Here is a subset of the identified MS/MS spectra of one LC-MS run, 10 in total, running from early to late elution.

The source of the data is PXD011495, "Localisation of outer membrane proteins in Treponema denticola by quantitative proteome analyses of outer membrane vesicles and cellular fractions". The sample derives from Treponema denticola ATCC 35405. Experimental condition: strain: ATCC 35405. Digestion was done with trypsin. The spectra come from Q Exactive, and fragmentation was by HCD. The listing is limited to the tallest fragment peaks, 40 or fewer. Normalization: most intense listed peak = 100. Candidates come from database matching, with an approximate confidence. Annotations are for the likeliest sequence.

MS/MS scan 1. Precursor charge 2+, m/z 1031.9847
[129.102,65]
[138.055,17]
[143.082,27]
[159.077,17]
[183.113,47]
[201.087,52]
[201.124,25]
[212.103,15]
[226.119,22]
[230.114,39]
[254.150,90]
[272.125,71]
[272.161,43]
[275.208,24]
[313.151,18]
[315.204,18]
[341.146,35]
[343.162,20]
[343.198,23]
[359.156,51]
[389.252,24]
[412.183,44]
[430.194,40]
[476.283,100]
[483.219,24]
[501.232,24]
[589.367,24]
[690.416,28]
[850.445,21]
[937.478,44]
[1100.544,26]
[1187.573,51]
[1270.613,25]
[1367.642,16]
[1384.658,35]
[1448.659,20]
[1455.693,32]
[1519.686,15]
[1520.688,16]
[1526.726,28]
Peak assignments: {"y2 +KK": 275.208, "y3 +N": 389.252, "y4 +S": 476.283, "y5 +I": 589.367, "y6 +T": 690.416, "y7 +C[+57.0215]": 850.445, "y8 +S": 937.478, "y9 +Y": 1100.544, "y10 +S": 1187.573, "y12 +NM[+15.9949]": 1448.659, "y13 +A": 1519.686, "b2 +IS": 201.124, "b3 +A": 272.161, "b4 +A": 343.198, "y1-H2O": 129.102, "y11-CH4SO": 1270.613, "y12-CH4SO": 1384.658, "y13-CH4SO": 1455.693, "y14-CH4SO": 1526.726, "b2-H2O": 183.113, "b3-H2O": 254.150, "a4": 315.204, "internal-AA": 143.082, "internal-SA": 159.077, "internal-AE": 201.087, "internal-SAA-H2O": 212.103, "internal-SAA": 230.114, "internal-AAE": 272.125, "internal-AAEA": 343.162, "internal-SAAE": 359.156, "y13 M+1": 1520.688}
Potential peptides:
  ISAAEAANM[+15.9949]SYSC[+57.0215]TISNKK at M+1, confident
PTMs: oxidation on M9 and carbamidomethylation on C13 | Explained intensity: 82% | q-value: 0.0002 | Protein's organism: Treponema denticola | Residues the ladder does not order: I1-S2, E5-A6, N8-M9

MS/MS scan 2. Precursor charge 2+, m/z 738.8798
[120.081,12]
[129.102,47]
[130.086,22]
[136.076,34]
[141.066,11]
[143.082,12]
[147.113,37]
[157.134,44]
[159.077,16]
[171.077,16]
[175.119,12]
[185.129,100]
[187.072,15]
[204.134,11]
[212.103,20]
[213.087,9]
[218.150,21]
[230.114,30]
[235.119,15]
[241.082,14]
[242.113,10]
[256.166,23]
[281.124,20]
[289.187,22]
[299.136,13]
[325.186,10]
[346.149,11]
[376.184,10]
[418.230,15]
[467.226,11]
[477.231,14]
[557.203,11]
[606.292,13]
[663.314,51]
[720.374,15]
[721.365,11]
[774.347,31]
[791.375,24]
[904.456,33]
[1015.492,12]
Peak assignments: {"y1 +K": 147.113, "y2 +A": 218.150, "y3 +A": 289.187, "y4 +E": 418.230, "y6 +GM": 606.292, "y7 +G": 663.314, "y8 +Q": 791.375, "y9 +I": 904.456, "b2 +IA": 185.129, "b3 +A": 256.166, "y1-H2O": 129.102, "y1-NH3": 130.086, "y8-NH3": 774.347, "y10-NH3": 1015.492, "b4-H2O": 325.186, "a2": 157.134, "internal-AS-H2O": 141.066, "internal-AA": 143.082, "internal-AS": 159.077, "internal-TQ-H2O": 212.103, "internal-TQ": 230.114}
Potential peptides:
  IAASTQIQGGMEAAK at M+1, confident
PTMs: none | Explained intensity: 69% | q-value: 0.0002 | Protein's organism: Treponema denticola | Residues the ladder does not order: I1-A2, S4-Q6, G10-M11

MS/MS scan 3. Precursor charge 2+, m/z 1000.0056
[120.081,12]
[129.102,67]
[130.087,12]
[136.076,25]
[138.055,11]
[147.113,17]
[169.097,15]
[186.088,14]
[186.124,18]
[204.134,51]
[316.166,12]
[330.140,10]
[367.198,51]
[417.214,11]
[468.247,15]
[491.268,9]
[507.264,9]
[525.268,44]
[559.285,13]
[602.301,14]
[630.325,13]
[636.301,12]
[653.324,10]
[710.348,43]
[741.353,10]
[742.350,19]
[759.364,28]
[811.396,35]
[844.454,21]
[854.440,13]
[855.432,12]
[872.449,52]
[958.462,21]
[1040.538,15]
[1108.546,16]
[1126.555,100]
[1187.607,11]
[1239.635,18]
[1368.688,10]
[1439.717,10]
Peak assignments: {"y1 +K": 147.113, "y2 +G": 204.134, "y3 +Y": 367.198, "y4 +T": 468.247, "y5 +G": 525.268, "y6 +Q": 653.324, "y7 +G": 710.348, "y8 +T": 811.396, "y9 +F": 958.462, "y11 +PA": 1126.555, "y12 +L": 1239.635, "y13 +E": 1368.688, "y14 +A": 1439.717, "b6": 559.285, "b7 +A": 630.325, "b8 +E": 759.364, "b9 +L": 872.449, "b11 +PA": 1040.538, "b12 +F": 1187.607, "y1-H2O": 129.102, "y1-NH3": 130.087, "y2-H2O": 186.124, "y6-NH3": 636.301, "y11-H2O": 1108.546, "b8-H2O": 741.353, "b9-H2O": 854.440, "a9": 844.454, "internal-PA": 169.097, "internal-GQ": 186.088, "internal-PAF": 316.166, "internal-GSGQ": 330.140, "internal-PAFT": 417.214, "immonium F": 120.081, "immonium Y": 136.076, "b8-H2O M+1": 742.350}
Potential peptides:
  KTGSGQAELPAFTGQGTYGK at M+1, confident
PTMs: none | Explained intensity: 94% | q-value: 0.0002 | Protein's organism: Treponema denticola | Residues the ladder does not order: K1-Q6, P10-A11

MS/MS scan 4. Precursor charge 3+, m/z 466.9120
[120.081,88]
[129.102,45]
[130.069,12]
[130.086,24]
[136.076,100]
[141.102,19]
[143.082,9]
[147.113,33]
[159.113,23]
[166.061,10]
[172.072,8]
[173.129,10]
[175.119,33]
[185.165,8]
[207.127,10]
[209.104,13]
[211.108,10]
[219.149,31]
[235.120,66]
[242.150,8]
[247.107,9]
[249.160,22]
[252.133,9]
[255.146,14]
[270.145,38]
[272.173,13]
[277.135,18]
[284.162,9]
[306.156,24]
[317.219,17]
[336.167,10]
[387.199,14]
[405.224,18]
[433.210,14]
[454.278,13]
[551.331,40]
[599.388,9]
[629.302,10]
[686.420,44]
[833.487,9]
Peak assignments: {"y1 +K": 147.113, "y3 +AV": 317.219, "y3++": 159.113, "y4 +H": 454.278, "y5 +P": 551.331, "b2 +[+42.0106]-VQ": 270.145, "b3 +Y": 433.210, "y1-H2O": 129.102, "y1-NH3": 130.086, "b2-H2O": 252.133, "a2": 242.150, "internal-PHA": 306.156, "internal-PHAV": 405.224, "immonium Y": 136.076}
Potential peptides:
  [+42.0106]-VQYLNGMPHAVK, probable
PTMs: acetylation on the N-terminus | Explained intensity: 44% | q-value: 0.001 | Protein's organism: Treponema denticola | Residues the ladder does not order: V1-Q2, L4-M7, A10-V11

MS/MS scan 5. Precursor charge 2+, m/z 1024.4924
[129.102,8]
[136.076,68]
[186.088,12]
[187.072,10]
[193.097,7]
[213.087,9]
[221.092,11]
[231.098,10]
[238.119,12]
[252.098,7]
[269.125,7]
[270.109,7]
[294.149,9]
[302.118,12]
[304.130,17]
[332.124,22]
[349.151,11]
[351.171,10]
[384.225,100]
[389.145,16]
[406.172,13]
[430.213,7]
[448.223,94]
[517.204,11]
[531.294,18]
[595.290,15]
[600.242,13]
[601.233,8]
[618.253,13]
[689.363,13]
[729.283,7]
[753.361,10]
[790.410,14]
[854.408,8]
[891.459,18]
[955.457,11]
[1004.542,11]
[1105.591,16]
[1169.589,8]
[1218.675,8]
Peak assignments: {"y2 +M[+15.9949]K": 294.149, "y3 +G": 351.171, "y4 +P": 448.223, "y5 +F": 595.290, "y7 +GT": 753.361, "y8 +T": 854.408, "y9 +T": 955.457, "y11 +TL": 1169.589, "b2 +EG": 187.072, "y1-H2O": 129.102, "y4-CH4SO": 384.225, "y4-H2O": 430.213, "y5-CH4SO": 531.294, "y7-CH4SO": 689.363, "y8-CH4SO": 790.410, "y9-CH4SO": 891.459, "y10-CH4SO": 1004.542, "y11-CH4SO": 1105.591, "y12-CH4SO": 1218.675, "b3-H2O": 332.124, "b4-H2O": 389.145, "b5-H2O": 517.204, "b6-H2O": 618.253, "internal-GQ": 186.088, "internal-GY-CO": 193.097, "internal-TE-H2O": 213.087, "internal-GY": 221.092, "internal-TE": 231.098, "internal-PGM[+15.9949]": 302.118, "internal-YGQ": 349.151, "internal-GYGQ": 406.172, "immonium Y": 136.076}
Potential peptides:
  EGYGQTELTLTTGTFPGM[+15.9949]K at M+1, confident
PTMs: oxidation on M18 | Explained intensity: 88% | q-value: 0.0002 | Protein's organism: Treponema denticola | Residues the ladder does not order: E1-G2, Y3-L8, T9-L10, G13-T14, M18-K19

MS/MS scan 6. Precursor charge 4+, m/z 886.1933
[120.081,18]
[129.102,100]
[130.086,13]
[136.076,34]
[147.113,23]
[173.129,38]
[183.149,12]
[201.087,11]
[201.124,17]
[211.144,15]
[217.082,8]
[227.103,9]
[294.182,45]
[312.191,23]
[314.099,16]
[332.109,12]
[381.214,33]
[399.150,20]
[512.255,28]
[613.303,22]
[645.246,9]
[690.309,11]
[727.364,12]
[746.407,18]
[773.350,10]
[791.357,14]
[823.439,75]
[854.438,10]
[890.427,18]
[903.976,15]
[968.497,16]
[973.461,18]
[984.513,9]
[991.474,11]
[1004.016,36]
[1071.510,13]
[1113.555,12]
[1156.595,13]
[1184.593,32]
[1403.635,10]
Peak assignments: {"y1 +K": 147.113, "y2 +F": 294.182, "y3 +S": 381.214, "y4 +M": 512.255, "y5 +T": 613.303, "y7 +PL": 823.439, "y13++": 746.407, "y15++ +TD": 854.438, "y16++ +V": 903.976, "y17++ +E": 968.497, "y18++ +A": 1004.016, "y29+++": 1071.510, "b2 +SI": 201.124, "b7": 727.364, "b8 +Y": 890.427, "b9 +T": 991.474, "y1-H2O": 129.102, "y1-NH3": 130.086, "b3-NH3": 312.191, "b9-H2O": 973.461, "b13-H2O": 1403.635, "a2": 173.129, "internal-IP-CO": 183.149, "internal-AE": 201.087, "internal-IP": 211.144, "internal-DT": 217.082, "internal-PE": 227.103, "internal-DDT-H2O": 314.099, "internal-DDT": 332.109, "internal-PEGD": 399.150, "immonium F": 120.081, "immonium Y": 136.076}
Potential peptides:
  SIKPEGDYTVDDTIAEVTDERGNVIPLTMSFK at M+1, confident
PTMs: none | Explained intensity: 87% | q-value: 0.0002 | Protein's organism: Treponema denticola | Residues the ladder does not order: S1-I2, P4-D7, V10-I14, T18-D19, E20-I25, P26-L27

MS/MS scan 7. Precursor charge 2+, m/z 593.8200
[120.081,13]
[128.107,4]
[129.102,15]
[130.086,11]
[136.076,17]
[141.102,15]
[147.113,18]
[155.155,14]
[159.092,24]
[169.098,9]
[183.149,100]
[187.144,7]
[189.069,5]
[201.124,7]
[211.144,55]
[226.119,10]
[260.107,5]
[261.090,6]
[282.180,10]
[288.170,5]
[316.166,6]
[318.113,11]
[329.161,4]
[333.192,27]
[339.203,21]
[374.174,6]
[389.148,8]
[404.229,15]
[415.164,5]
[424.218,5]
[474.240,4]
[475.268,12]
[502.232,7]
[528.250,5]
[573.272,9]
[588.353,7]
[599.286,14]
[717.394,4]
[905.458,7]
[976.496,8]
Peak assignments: {"y1 +K": 147.113, "y2 +W": 333.192, "y3 +A": 404.229, "y4 +A": 475.268, "y5 +L": 588.353, "y6 +E": 717.394, "y8 +GM": 905.458, "y9 +A": 976.496, "b2 +[+26.0157]-LA": 211.144, "b3 +A": 282.180, "b4 +G": 339.203, "b6 +ME": 599.286, "y1-H2O": 129.102, "y1-NH3": 130.086, "y2-NH3": 316.166, "a2": 183.149, "internal-GM": 189.069, "internal-AGM": 260.107, "internal-ME": 261.090, "internal-GME": 318.113, "internal-AAW": 329.161, "internal-MEL": 374.174, "internal-AGME": 389.148, "immonium W": 159.092}
Potential peptides:
  [+26.0157]-LAAGMELAAWK, probable
PTMs: an acetaldehyde adduct on the N-terminus | Explained intensity: 75% | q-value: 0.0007 | Protein's organism: Treponema denticola | Residues the ladder does not order: L1-A2

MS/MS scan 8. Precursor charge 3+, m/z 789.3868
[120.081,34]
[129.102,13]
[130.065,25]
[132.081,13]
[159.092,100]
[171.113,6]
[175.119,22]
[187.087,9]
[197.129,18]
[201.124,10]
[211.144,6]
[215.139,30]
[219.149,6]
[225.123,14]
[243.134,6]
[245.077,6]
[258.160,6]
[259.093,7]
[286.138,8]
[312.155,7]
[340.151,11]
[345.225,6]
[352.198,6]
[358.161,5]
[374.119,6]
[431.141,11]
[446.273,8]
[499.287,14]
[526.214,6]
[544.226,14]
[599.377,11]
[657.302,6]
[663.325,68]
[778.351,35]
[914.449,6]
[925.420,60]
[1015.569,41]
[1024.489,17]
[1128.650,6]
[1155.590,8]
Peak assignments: {"y1 +R": 175.119, "y3 +GL": 345.225, "y4 +T": 446.273, "y6 +GC[+57.0215]": 663.325, "y7 +D": 778.351, "y8 +F": 925.420, "y9 +V": 1024.489, "b2 +IG": 171.113, "b3 +D": 286.138, "b5 +EE": 544.226, "b8 +IKE": 914.449, "b11 +IGA": 1155.590, "b5-H2O": 526.214, "internal-EI-CO": 215.139, "internal-EI-H2O": 225.123, "internal-EI": 243.134, "internal-DE": 245.077, "internal-EE": 259.093, "internal-DEE": 374.119, "internal-GDEE": 431.141, "immonium F": 120.081, "immonium W": 159.092}
Potential peptides:
  IGDEEIKEIGAWVFDGC[+57.0215]TGLR at M+1, confident
PTMs: carbamidomethylation on C17 | Explained intensity: 69% | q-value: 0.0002 | Protein's organism: Treponema denticola | Residues the ladder does not order: I1-G2, I6-E8, I9-A11, G16-C17, G19-L20

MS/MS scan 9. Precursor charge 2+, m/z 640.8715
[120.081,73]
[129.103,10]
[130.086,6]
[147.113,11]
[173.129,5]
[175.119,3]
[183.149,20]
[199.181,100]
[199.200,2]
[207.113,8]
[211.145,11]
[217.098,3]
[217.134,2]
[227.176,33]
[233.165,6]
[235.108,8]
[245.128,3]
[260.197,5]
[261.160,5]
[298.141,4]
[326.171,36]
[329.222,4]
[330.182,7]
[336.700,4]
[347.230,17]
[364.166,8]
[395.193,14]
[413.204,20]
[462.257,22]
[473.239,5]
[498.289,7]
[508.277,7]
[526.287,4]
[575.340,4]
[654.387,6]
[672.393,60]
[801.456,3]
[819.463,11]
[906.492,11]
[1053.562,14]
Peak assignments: {"y1 +K": 147.113, "y2 +L": 260.197, "y3 +S": 347.230, "y4 +D": 462.257, "y5 +I": 575.340, "y6 +P": 672.393, "y6++": 336.700, "y7 +F": 819.463, "y8 +S": 906.492, "y9 +F": 1053.562, "b2 +II": 227.176, "y1-H2O": 129.103, "y1-NH3": 130.086, "y3-H2O": 329.222, "y6-H2O": 654.387, "y7-H2O": 801.456, "a2": 199.181, "internal-PI-CO": 183.149, "internal-FS-CO": 207.113, "internal-PI": 211.145, "internal-FS-H2O": 217.098, "internal-FP-CO": 217.134, "internal-IF-CO": 233.165, "internal-FS": 235.108, "internal-FP": 245.128, "internal-IF": 261.160, "internal-PID": 326.171, "internal-PIDS": 413.204, "internal-FPID": 473.239, "internal-PIDSL": 526.287, "immonium F": 120.081}
Potential peptides:
  IIFSFPIDSLK at M+1, confident
PTMs: none | Explained intensity: 90% | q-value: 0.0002 | Protein's organism: Treponema denticola | Residues the ladder does not order: none

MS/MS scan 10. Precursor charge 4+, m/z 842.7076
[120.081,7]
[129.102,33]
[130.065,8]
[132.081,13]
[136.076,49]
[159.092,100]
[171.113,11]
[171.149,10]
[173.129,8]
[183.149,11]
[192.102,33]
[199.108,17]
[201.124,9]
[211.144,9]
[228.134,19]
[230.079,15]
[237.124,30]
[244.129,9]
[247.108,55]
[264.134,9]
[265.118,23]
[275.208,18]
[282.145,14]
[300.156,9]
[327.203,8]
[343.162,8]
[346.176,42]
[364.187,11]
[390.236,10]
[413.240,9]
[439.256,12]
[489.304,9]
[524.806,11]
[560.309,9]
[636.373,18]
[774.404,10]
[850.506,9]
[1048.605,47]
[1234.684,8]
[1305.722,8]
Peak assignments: {"y2 +KK": 275.208, "y3 +D": 390.236, "y4 +V": 489.304, "y5 +F": 636.373, "y7 +TI": 850.506, "y9 +PT": 1048.605, "y9++": 524.806, "y10 +W": 1234.684, "y11 +A": 1305.722, "b2 +YT": 265.118, "b3 +V": 364.187, "y1-H2O": 129.102, "b2-H2O": 247.108, "b3-H2O": 346.176, "a2": 237.124, "internal-PT-CO": 171.113, "internal-TV-CO": 173.129, "internal-PI-CO": 183.149, "internal-PT": 199.108, "internal-TV": 201.124, "internal-PI": 211.144, "internal-VQ": 228.134, "internal-ND": 230.079, "internal-DK": 244.129, "internal-PTT-H2O": 282.145, "internal-PTT": 300.156, "internal-VVQ": 327.203, "internal-LDN": 343.162, "internal-PTTI": 413.240, "internal-PILD": 439.256, "internal-PTTIF": 560.309, "immonium F": 120.081, "immonium Y": 136.076, "immonium W": 159.092}
Potential peptides:
  YTVVQYNDTLKPILDNLAAWPTTIFVDKK at M+1, probable
PTMs: none | Explained intensity: 89% | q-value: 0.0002 | Protein's organism: Treponema denticola | Residues the ladder does not order: Y1-T2, V4-A18, P21-T22, T23-I24